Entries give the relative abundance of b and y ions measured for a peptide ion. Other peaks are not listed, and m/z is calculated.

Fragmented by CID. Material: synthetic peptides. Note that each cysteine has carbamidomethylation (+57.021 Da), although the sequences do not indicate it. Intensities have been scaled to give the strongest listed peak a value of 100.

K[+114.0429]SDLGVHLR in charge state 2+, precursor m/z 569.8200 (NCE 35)
* 175.119 -> 12.0 y(1)
* 288.203 -> 21.0 y(2)
* 308.158 -> 2.0 b(5)++
* 330.177 -> 13.0 b(2)
* 347.722 -> 6.0 y(6)++
* 357.693 -> 3.0 b(6)++
* 405.235 -> 6.0 y(7)++
* 425.262 -> 100.0 y(3)
* 426.222 -> 44.0 b(7)++
* 445.204 -> 30.0 b(3)
* 448.751 -> 2.0 y(8)++
* 482.764 -> 7.0 b(8)++
* 524.330 -> 28.0 y(4)
* 558.288 -> 33.0 b(4)
* 581.352 -> 56.0 y(5)
* 615.310 -> 7.0 b(5)
* 694.436 -> 66.0 y(6)
* 714.378 -> 39.0 b(6)
* 809.463 -> 60.0 y(7)
* 851.437 -> 18.0 b(7)
* 896.495 -> 22.0 y(8)
* 964.521 -> 20.0 b(8)

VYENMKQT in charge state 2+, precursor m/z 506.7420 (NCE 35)
* 248.124 -> 8.0 y(2)
* 254.133 -> 2.0 y(4)++
* 263.139 -> 51.0 b(2)
* 375.676 -> 2.0 y(6)++
* 376.219 -> 22.0 y(3)
* 383.184 -> 1.0 b(6)++
* 392.182 -> 17.0 b(3)
* 447.213 -> 43.0 b(7)++
* 457.208 -> 13.0 y(7)++
* 621.302 -> 38.0 y(5)
* 637.265 -> 19.0 b(5)
* 750.345 -> 100.0 y(6)
* 765.360 -> 29.0 b(6)
* 893.419 -> 40.0 b(7)
* 913.408 -> 10.0 y(7)

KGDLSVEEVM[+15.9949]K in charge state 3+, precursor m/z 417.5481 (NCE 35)
* 147.113 -> 9.2 y(1)
* 186.124 -> 3.1 b(2)
* 197.112 -> 2.0 y(3)++
* 251.137 -> 10.2 b(5)++
* 261.633 -> 12.2 y(4)++
* 294.148 -> 11.2 y(2)
* 301.151 -> 29.6 b(3)
* 326.155 -> 31.6 y(5)++
* 365.193 -> 50.0 b(7)++
* 375.689 -> 61.2 y(6)++
* 393.217 -> 27.5 y(3)
* 429.714 -> 10.2 b(8)++
* 475.747 -> 4.1 y(8)++
* 479.248 -> 6.1 b(9)++
* 501.267 -> 79.6 b(5)
* 522.259 -> 59.2 y(4)
* 533.260 -> 6.1 y(9)++
* 552.766 -> 28.6 b(10)++
* 561.771 -> 7.1 y(10)++
* 600.335 -> 67.3 b(6)
* 651.302 -> 100.0 y(5)
* 729.378 -> 10.2 b(7)
* 750.370 -> 7.1 y(6)
* 858.420 -> 2.0 b(8)

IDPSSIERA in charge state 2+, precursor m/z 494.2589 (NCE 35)
* 229.118 -> 6.0 b(2)
* 375.199 -> 2.0 y(3)
* 380.203 -> 100.0 y(7)++
* 437.717 -> 3.0 y(8)++
* 449.735 -> 11.0 b(8)++
* 488.283 -> 1.0 y(4)
* 575.315 -> 2.0 y(5)
* 613.319 -> 1.0 b(6)
* 662.347 -> 1.0 y(6)
* 759.400 -> 15.0 y(7)

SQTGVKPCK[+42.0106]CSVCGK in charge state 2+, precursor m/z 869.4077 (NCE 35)
* 317.146 -> 3.0 b(3)
* 364.165 -> 10.0 y(3)
* 463.233 -> 2.0 y(4)
* 473.235 -> 9.0 b(5)
* 550.265 -> 2.0 y(5)
* 569.246 -> 1.0 y(9)++
* 601.330 -> 1.0 b(6)
* 633.294 -> 7.0 y(10)++
* 638.295 -> 1.0 b(11)++
* 682.828 -> 2.0 y(11)++
* 687.829 -> 2.0 b(12)++
* 698.383 -> 1.0 b(7)
* 710.296 -> 6.0 y(6)
* 711.339 -> 10.0 y(12)++
* 761.862 -> 14.0 y(13)++
* 767.844 -> 3.0 b(13)++
* 796.355 -> 1.0 b(14)++
* 825.892 -> 3.0 y(14)++
* 858.414 -> 2.0 b(8)
* 880.402 -> 3.0 y(7)
* 1028.519 -> 5.0 b(9)
* 1040.432 -> 2.0 y(8)
* 1137.485 -> 100.0 y(9)
* 1188.550 -> 2.0 b(10)
* 1265.580 -> 22.0 y(10)
* 1275.582 -> 2.0 b(11)
* 1364.648 -> 2.0 y(11)
* 1374.650 -> 10.0 b(12)
* 1421.670 -> 4.0 y(12)
* 1522.717 -> 3.0 y(13)
* 1534.681 -> 2.0 b(13)
* 1591.703 -> 2.0 b(14)

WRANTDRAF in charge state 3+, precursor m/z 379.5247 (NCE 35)
* 166.086 -> 18.2 y(1)
* 264.638 -> 4.5 b(4)++
* 305.153 -> 13.6 y(5)++
* 315.161 -> 9.1 b(5)++
* 343.188 -> 13.6 b(2)
* 362.175 -> 27.3 y(6)++
* 372.675 -> 9.1 b(6)++
* 393.224 -> 13.6 y(3)
* 475.744 -> 100.0 y(8)++
* 486.244 -> 31.8 b(8)++
* 508.251 -> 18.2 y(4)
* 528.268 -> 9.1 b(4)
* 609.299 -> 4.5 y(5)

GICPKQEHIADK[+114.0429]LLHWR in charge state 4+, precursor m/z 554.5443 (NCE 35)
* 171.113 -> 2.0 b(2)
* 175.119 -> 1.0 y(1)
* 242.147 -> 1.0 y(5)+++
* 249.632 -> 3.0 y(3)++
* 331.143 -> 6.0 b(3)
* 342.679 -> 1.0 b(6)++
* 355.183 -> 1.0 b(9)+++
* 361.198 -> 9.0 y(2)
* 362.716 -> 1.0 y(5)++
* 407.200 -> 1.0 b(7)++
* 417.205 -> 1.0 b(11)+++
* 422.575 -> 3.0 y(9)+++
* 428.196 -> 2.0 b(4)
* 468.262 -> 7.0 y(10)+++
* 475.729 -> 12.0 b(8)++
* 483.785 -> 17.0 y(6)++
* 497.917 -> 1.0 b(12)+++
* 498.257 -> 18.0 y(3)
* 511.276 -> 5.0 y(11)+++
* 532.271 -> 14.0 b(9)++
* 535.612 -> 19.0 b(13)+++
* 541.299 -> 10.0 y(7)++
* 567.790 -> 2.0 b(10)++
* 573.307 -> 2.0 b(14)+++
* 576.817 -> 24.0 y(8)++
* 596.660 -> 4.0 y(13)+++
* 611.341 -> 10.0 y(4)
* 618.993 -> 6.0 b(15)+++
* 625.303 -> 6.0 b(11)++
* 629.011 -> 29.0 y(14)+++
* 633.359 -> 18.0 y(9)++
* 681.019 -> 3.0 b(16)+++
* 682.355 -> 100.0 y(15)+++
* 684.350 -> 4.0 b(6)
* 701.889 -> 14.0 y(10)++
* 720.049 -> 2.0 y(16)+++
* 724.425 -> 19.0 y(5)
* 746.372 -> 3.0 b(12)++
* 766.410 -> 20.0 y(11)++
* 802.914 -> 3.0 b(13)++
* 813.392 -> 2.0 b(7)
* 830.439 -> 5.0 y(12)++
* 859.456 -> 1.0 b(14)++
* 894.487 -> 3.0 y(13)++
* 927.986 -> 1.0 b(15)++
* 950.451 -> 1.0 b(8)

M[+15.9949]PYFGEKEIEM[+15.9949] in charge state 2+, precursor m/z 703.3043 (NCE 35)
* 245.095 -> 14.6 b(2)
* 295.096 -> 14.6 y(2)
* 408.180 -> 33.3 y(3)
* 537.222 -> 8.3 y(4)
* 555.227 -> 31.2 b(4)
* 556.260 -> 10.4 b(9)++
* 581.260 -> 10.4 y(9)++
* 612.249 -> 12.5 b(5)
* 620.781 -> 22.9 b(10)++
* 629.787 -> 8.3 y(10)++
* 665.317 -> 18.8 y(5)
* 741.291 -> 8.3 b(6)
* 794.360 -> 8.3 y(6)
* 851.382 -> 100.0 y(7)
* 869.386 -> 4.2 b(7)
* 998.450 -> 70.8 y(8)
* 1111.513 -> 31.2 b(9)
* 1161.513 -> 31.2 y(9)
* 1240.555 -> 25.0 b(10)
* 1258.566 -> 4.2 y(10)

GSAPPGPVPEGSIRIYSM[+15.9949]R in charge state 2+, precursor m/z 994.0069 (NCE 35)
* 409.186 -> 2.0 y(3)
* 410.203 -> 2.0 b(5)
* 467.225 -> 3.0 b(6)
* 549.790 -> 3.0 y(9)++
* 572.250 -> 3.0 y(4)
* 651.844 -> 2.0 b(14)++
* 663.346 -> 31.0 b(8)
* 685.334 -> 7.0 y(5)
* 712.372 -> 1.0 y(12)++
* 760.399 -> 10.0 b(9)
* 789.409 -> 14.0 y(14)++
* 833.433 -> 13.0 b(17)++
* 837.935 -> 7.0 y(15)++
* 841.435 -> 5.0 y(6)
* 886.462 -> 100.0 y(16)++
* 889.441 -> 89.0 b(10)
* 906.951 -> 2.0 b(18)++
* 921.980 -> 26.0 y(17)++
* 946.463 -> 7.0 b(11)
* 954.519 -> 10.0 y(7)
* 965.496 -> 17.0 y(18)++
* 1041.551 -> 3.0 y(8)
* 1098.572 -> 70.0 y(9)
* 1146.579 -> 3.0 b(13)
* 1302.680 -> 15.0 b(14)
* 1324.668 -> 7.0 y(11)
* 1415.764 -> 12.0 b(15)
* 1578.828 -> 10.0 b(16)
* 1665.859 -> 3.0 b(17)
* 1812.895 -> 11.0 b(18)

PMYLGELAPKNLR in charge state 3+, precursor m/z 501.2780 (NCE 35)
* 201.627 -> 6.0 y(3)++
* 229.101 -> 5.0 b(2)
* 314.200 -> 9.0 y(5)++
* 349.719 -> 2.0 y(6)++
* 392.164 -> 4.0 b(3)
* 402.246 -> 2.0 y(3)
* 406.261 -> 10.0 y(7)++
* 470.782 -> 1.0 y(8)++
* 530.341 -> 1.0 y(4)
* 555.835 -> 11.0 y(10)++
* 627.394 -> 14.0 y(5)
* 637.367 -> 100.0 y(11)++
* 691.312 -> 4.0 b(6)
* 698.431 -> 4.0 y(6)
* 702.887 -> 30.0 y(12)++
* 804.396 -> 2.0 b(7)
* 811.515 -> 2.0 y(7)
* 997.579 -> 1.0 y(9)